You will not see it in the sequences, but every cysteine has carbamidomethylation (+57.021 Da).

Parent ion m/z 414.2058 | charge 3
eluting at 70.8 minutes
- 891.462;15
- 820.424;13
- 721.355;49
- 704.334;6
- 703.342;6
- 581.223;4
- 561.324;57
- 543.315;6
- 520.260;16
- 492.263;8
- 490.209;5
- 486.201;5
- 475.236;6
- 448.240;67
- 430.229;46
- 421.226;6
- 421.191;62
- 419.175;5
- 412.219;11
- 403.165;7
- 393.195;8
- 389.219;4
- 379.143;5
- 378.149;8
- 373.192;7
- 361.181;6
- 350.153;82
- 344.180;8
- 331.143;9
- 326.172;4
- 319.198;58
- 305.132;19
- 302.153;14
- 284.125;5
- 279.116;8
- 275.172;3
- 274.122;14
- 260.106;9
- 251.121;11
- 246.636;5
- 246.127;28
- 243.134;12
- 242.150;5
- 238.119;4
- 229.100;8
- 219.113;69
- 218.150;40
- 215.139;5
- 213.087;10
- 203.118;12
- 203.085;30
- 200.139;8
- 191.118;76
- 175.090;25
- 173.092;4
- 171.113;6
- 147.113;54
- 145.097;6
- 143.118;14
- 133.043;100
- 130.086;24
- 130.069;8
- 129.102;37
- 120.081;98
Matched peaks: y1 +K = 147.113, y2 +A = 218.150, y3 +T = 319.198, y4 +E = 448.240, y5 +I = 561.324, y6 +C = 721.355, y6++ = 361.181, y7 +V = 820.424, y8 +A = 891.462, b2 +AF = 219.113, b3 +M = 350.153, b4 +A = 421.191, b5 +V = 520.260, y1-H2O = 129.102, y1-NH3 = 130.086, y2-H2O = 200.139, y4-H2O = 430.229, y5-H2O = 543.315, y6-H2O = 703.342, y6-NH3 = 704.334, a2 = 191.118, a4 = 393.195, a5 = 492.263, AV-CO internal = 143.118, TA-CO internal = 145.097, AV internal = 171.113, TA internal = 173.092, MA-CO internal = 175.090, MA internal = 203.085, IE-CO internal = 215.139, IE internal = 243.134, CI-CO internal = 246.127, FM-CO internal = 251.121, VC internal = 260.106, CI internal = 274.122, FM internal = 279.116, MAV internal = 302.153, IET-H2O internal = 326.172, AVC internal = 331.143, IET internal = 344.180, VCI internal = 373.192, CIE internal = 403.165, imm F = 120.081, imm C(cam) = 133.043
Top hit: AFMAVCIETAK
Match probability: 99%
PTMs: only the fixed ones
Calculated mass: 1239.5992 Da
Mass error: -2.9 ppm
Explained intensity: 90%
Cleavages seen: 9 of 10
Measured neutral mass: 1239.596 Da

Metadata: The enzyme used for digestion was trypsin. For these measurements the instrument was Orbitrap Exploris 480 and fragmentation was done by HCD.